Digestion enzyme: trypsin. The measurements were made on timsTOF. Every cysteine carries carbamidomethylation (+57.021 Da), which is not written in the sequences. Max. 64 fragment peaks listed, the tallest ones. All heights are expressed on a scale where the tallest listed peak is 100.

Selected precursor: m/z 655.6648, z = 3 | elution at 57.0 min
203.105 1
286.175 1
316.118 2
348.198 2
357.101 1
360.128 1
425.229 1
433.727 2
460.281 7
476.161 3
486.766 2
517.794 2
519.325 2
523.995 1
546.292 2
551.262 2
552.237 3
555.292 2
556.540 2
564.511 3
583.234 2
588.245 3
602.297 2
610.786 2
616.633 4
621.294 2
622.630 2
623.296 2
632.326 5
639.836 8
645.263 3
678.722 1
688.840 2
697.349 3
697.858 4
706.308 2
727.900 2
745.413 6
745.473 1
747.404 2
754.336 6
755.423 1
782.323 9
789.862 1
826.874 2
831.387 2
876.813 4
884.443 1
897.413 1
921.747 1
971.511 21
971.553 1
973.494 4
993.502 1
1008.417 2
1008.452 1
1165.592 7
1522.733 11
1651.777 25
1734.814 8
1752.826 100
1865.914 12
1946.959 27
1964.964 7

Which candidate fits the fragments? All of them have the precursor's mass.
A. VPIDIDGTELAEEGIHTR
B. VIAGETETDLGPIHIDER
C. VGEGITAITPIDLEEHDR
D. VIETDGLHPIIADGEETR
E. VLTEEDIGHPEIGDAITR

E
Ion matches (b and y): 1 for A, 3 for B, 1 for C, 5 for D and 12 for E.

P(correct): 99%
Assigned peaks: y16 at 1752.826, y15 at 1651.777, y9 at 971.511, y17 at 1865.914, y14 at 1522.733, y12^2 at 639.836, y16-18 at 1734.814, parent at 1964.964, y4 at 460.281, y11 at 1165.592, y7 at 745.413, y6 at 632.326, y13^2 at 697.349, y13-17^2 at 688.840, y15^3 at 551.262, b11^2 at 610.786, b4-18 at 425.229, int(AIT) at 286.175